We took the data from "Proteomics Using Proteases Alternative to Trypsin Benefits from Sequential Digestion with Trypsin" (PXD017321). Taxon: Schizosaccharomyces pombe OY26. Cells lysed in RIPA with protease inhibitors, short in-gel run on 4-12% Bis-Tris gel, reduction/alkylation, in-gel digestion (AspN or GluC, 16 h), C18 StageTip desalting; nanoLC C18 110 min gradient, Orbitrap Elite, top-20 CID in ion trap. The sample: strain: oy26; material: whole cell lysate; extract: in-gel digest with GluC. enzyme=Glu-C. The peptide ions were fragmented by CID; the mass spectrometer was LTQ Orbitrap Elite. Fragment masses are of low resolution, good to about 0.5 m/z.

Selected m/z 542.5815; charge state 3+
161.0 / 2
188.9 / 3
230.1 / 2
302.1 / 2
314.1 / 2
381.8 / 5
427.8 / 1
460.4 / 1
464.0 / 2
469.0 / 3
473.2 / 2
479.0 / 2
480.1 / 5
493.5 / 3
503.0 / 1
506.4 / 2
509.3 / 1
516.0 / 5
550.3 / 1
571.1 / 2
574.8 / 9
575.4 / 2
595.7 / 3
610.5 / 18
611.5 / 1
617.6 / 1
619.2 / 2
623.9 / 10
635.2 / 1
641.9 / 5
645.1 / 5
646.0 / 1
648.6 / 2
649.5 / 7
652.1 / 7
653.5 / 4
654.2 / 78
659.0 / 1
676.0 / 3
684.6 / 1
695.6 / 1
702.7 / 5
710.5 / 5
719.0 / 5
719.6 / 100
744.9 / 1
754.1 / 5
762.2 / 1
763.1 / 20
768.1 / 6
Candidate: TSMSAYMSSRKTFE (very strong)
Calculated mass: 1624.7225 Da
Error: +0.1 ppm
Share of listed intensity explained: 65%
Bonds covered: 5 of 13
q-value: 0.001
Taxon: Schizosaccharomyces pombe
Measured neutral mass: 1624.723 Da
Specificity: one end was not made by the enzyme
Fragment ions: 188.9 is b2+; 506.4 is y4-H2O+; 574.8 is y9++; 610.5 is y10++; 654.2 is y11++; 719.6 is y12++; 763.1 is y13++